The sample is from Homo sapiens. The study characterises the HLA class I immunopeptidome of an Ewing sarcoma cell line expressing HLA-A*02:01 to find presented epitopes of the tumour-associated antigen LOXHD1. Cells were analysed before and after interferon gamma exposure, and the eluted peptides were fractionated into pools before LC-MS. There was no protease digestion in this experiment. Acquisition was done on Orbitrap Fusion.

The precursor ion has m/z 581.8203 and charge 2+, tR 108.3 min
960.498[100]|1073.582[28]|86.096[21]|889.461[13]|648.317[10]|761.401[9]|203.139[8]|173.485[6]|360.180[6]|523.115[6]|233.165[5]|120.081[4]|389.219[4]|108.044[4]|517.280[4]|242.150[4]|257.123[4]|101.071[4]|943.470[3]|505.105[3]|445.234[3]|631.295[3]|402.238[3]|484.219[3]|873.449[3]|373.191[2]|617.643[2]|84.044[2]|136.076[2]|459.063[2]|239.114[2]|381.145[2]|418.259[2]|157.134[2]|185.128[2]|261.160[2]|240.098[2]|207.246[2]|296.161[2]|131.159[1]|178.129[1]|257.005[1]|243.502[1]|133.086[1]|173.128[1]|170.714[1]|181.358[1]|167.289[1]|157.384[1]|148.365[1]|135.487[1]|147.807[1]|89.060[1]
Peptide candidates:
- FIQQMLQALA (confident)
Modified residues: none; Formula: C53H87N13O14S; Theoretical neutral mass: 1161.6216 Da; Mass error: +3.8 ppm; Species: Homo sapiens; Stretches of unproven order: F1-I2
Fragment annotation: {"203.139": "y2", "402.238": "y4", "261.160": "b2", "389.219": "b3", "517.280": "b4", "648.317": "b5", "761.401": "b6", "889.461": "b7", "960.498": "b8", "1073.582": "b9", "185.128": "y2-H2O", "631.295": "b5-NH3", "943.470": "b8-NH3", "233.165": "a2", "242.150": "int IQ", "257.123": "int QQ", "373.191": "int QML", "84.044": "imm Q-NH3", "86.096": "imm L/I", "101.071": "imm Q", "120.081": "imm F"}